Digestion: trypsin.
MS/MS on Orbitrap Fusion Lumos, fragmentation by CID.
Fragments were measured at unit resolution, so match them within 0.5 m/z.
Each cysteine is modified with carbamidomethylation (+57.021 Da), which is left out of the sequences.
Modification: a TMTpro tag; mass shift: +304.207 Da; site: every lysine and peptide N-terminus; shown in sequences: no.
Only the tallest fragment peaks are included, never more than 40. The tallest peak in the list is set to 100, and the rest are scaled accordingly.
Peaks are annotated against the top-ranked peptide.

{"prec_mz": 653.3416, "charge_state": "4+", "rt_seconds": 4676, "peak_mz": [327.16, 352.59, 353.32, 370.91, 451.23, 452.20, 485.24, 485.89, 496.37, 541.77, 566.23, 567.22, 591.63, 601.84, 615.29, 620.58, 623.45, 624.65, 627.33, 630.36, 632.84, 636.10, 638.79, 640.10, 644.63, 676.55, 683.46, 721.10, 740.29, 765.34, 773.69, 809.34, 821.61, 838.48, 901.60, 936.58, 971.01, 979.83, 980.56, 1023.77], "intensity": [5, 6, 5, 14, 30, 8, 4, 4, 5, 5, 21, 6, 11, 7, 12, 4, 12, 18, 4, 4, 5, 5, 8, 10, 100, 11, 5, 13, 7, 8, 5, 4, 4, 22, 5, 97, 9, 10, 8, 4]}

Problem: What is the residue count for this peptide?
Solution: Number of residues: 16.

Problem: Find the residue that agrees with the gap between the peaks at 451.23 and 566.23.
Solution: Gap: 115.00 | Match: aspartate (D) | Residue mass: 115.03

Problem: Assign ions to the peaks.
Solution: 451.23 -> y1 +K; 566.23 -> y2 +D; 327.16 -> y3^2+ +S; 740.29 -> y4 +S; 370.91 -> y4^2+; 936.58 -> y6 +PV; 601.84 -> y8^2+ +HE; 683.46 -> y9^2+ +Y; 765.34 -> y10^2+ +Y; 901.60 -> y12^2+ +CL; 809.34 -> b4; 623.45 -> b7^2+ +CLY; 979.83 -> b13^2+; 452.20 -> y1 isotope; 567.22 -> y2 isotope

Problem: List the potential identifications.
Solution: YDLLCLYYHEPVSSDK - 0.99

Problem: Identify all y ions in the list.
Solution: y1, y2, y3, y4, y6, y8, y9, y10 and y12.

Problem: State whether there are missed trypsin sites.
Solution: None present.

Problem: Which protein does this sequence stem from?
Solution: Calsequestrin-2 (CASQ2, O14958), residues 49 to 64.

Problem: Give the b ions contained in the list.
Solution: b4, b7 and b13.